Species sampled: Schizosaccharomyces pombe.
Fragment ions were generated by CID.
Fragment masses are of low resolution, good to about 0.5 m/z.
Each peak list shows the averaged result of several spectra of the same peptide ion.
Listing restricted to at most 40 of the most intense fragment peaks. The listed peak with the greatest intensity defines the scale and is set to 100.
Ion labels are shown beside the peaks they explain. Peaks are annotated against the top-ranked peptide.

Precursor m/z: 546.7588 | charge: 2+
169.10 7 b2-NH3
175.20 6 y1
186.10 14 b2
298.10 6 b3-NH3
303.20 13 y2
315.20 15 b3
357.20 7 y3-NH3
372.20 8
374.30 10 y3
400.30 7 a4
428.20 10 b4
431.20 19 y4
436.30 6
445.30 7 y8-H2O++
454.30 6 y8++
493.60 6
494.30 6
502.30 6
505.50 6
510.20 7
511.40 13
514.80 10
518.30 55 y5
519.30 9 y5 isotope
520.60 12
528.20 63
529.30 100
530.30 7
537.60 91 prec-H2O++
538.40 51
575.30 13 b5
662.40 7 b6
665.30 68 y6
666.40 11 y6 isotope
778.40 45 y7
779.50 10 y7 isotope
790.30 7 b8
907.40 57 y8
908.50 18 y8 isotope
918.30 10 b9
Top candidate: GQEIM[Oxidation]SGAQR
Conf.: almost certain, 99%
Elemental formula: C42H73N15O17S | Calculated mass: 1091.5030 Da | Share of listed intensity explained: 64% | Backbone bonds with an ion: 8 of 9 | Taxon: Schizosaccharomyces pombe | Stretches of unproven order: G1-Q2